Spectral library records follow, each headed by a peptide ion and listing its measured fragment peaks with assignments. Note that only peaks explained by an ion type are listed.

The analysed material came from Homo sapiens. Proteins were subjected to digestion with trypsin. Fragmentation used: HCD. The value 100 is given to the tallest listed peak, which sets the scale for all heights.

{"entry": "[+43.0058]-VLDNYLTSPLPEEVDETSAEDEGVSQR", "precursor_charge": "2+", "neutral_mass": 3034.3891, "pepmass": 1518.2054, "mz": [230.08, 250.12, 256.17, 278.11, 303.18, 343.16, 356.14, 371.19, 390.21, 393.14, 455.21, 457.24, 485.24, 489.28, 492.25, 506.22, 546.30, 566.28, 570.24, 620.30, 630.29, 631.27, 648.30, 657.33, 665.35, 675.34, 743.37, 744.36, 761.38, 772.35, 790.37, 844.42, 862.43, 919.41, 931.45, 938.91, 990.45, 1028.50, 1043.97, 1077.48, 1087.48, 1138.02, 1141.59, 1178.53, 1194.56, 1289.56, 1307.57, 1422.60, 1521.67, 1650.71, 1858.80, 1876.81, 1989.90, 2068.94, 2086.93, 2155.98, 2173.96, 2275.01, 2388.09], "abundance": [2, 2, 6, 2, 6, 16, 2, 4, 43, 4, 2, 2, 23, 3, 2, 9, 20, 2, 2, 11, 3, 5, 100, 2, 3, 20, 2, 4, 28, 4, 20, 9, 8, 12, 12, 7, 9, 2, 7, 14, 6, 1, 2, 10, 2, 1, 9, 14, 5, 6, 3, 50, 3, 3, 40, 2, 21, 13, 4], "annotation": ["int. DN", "int. NY-CO", "b2", "int. NY", "y2", "int. LDN", "int. PEE", "b3", "y3", "int. DNY", "int. PEEV", "a4", "b4", "y4", "int. NYLT", "int. LDNY", "y5", "int. PLPEE", "int. PEEVD", "a5", "b5-H2O", "b5-NH3", "b5", "y6-H2O", "int. PLPEEV", "y6", "b6-H2O", "b6-NH3", "b6", "y7-H2O", "y7", "b7-H2O", "b7", "y8", "b8-H2O", "y17^2", "y9", "b9-H2O", "y19^2", "y10", "y20^2", "y21^2", "b10-H2O", "y11", "y22^2", "y12-H2O", "y12", "y13", "y14", "y15", "y17-H2O", "y17", "y18", "y19-H2O", "y19", "y20-H2O", "y20", "y21", "y22"]}
Match probability: 0.99

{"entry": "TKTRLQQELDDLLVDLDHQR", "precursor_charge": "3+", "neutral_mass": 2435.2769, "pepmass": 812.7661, "mz": [101.07, 102.06, 110.07, 158.09, 175.12, 201.12, 214.15, 215.10, 215.14, 227.18, 229.12, 230.15, 240.10, 242.15, 243.13, 253.09, 258.11, 303.18, 344.14, 423.21, 440.24, 441.73, 487.30, 493.28, 541.30, 549.82, 555.27, 607.33, 607.83, 651.33, 655.83, 656.34, 664.84, 668.35, 721.39, 728.45, 766.35, 783.37, 856.49, 864.43, 865.42, 882.44, 968.52, 978.51, 985.54, 995.52, 1108.61, 1223.63, 1328.68], "abundance": [26, 18, 45, 6, 35, 22, 13, 8, 11, 6, 13, 11, 7, 13, 7, 7, 9, 19, 13, 9, 100, 8, 6, 13, 8, 9, 24, 11, 12, 9, 10, 12, 55, 50, 12, 12, 8, 73, 7, 8, 6, 75, 7, 6, 20, 43, 7, 7, 22], "annotation": ["immonium Q", "immonium E", "immonium H", "y1-NH3", "y1", "int. LD-CO", "int. LQ-CO", "int. VD", "int. EL-CO", "int. LL", "int. LD", "b2", "int. QE-H2O", "int. LQ", "int. EL", "int. DH", "int. QE", "y2", "int. LDD", "y3-NH3", "y3", "y7^2", "b4", "b8^2", "b9-NH3^2", "b9^2", "y4", "b10^2", "b10^2 isotope", "y5-NH3", "b11-H2O^2", "b11-NH3^2", "b11^2", "y5", "b12^2", "b6", "y6-NH3", "y6", "b7", "y7-H2O", "y7-NH3", "y7", "b8-NH3", "y8-NH3", "b8", "y8", "y9", "y10", "b11"]}
Match probability: 0.99

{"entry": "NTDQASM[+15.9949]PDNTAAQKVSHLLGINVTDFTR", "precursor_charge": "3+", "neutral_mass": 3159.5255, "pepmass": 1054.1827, "mz": [101.07, 110.07, 115.09, 120.08, 143.08, 159.08, 175.12, 188.10, 198.09, 199.07, 200.10, 201.12, 213.09, 216.10, 217.08, 223.16, 225.10, 244.09, 251.15, 269.12, 287.13, 313.11, 315.13, 327.13, 331.13, 338.18, 345.14, 423.24, 441.17, 442.16, 459.19, 499.21, 512.21, 513.20, 530.22, 538.26, 570.25, 599.24, 639.31, 738.37, 746.28, 852.42, 965.50, 1022.53, 1093.08, 1135.61, 1190.61, 1199.13, 1248.70, 1385.77, 1386.77, 1472.79, 1571.83, 1699.93, 1700.93], "abundance": [22, 49, 6, 30, 12, 6, 39, 30, 21, 27, 15, 7, 18, 100, 14, 7, 14, 38, 7, 13, 10, 14, 7, 24, 25, 11, 12, 85, 7, 13, 30, 7, 13, 20, 32, 13, 7, 19, 22, 12, 7, 46, 15, 100, 17, 83, 16, 67, 32, 21, 22, 49, 20, 12, 14], "annotation": ["immonium Q", "immonium H", "int. AA-CO", "immonium F", "int. AA", "int. AS", "y1", "a2", "b2-H2O", "b2-NH3", "int. QA", "int. VT", "int. PD", "b2", "int. TD", "int. HL-CO", "int. SH", "int. DQ", "int. HL", "int. QAS-H2O", "int. QAS", "b3-H2O", "int. DQA", "int. PDN", "b3", "int. SHL", "int. TDQ", "y3", "b4-H2O", "b4-NH3", "b4", "int. PDNTA", "b5-H2O", "b5-NH3", "b5", "y4", "int. PDNTAA", "b6-H2O", "y5", "y6", "b7-H2O", "y7", "y8", "y9", "y20^2", "y10", "y22-NH3^2", "y22^2", "y11", "y12", "y12 isotope", "y13", "y14", "y15", "y15 isotope"]}
Match probability: 0.99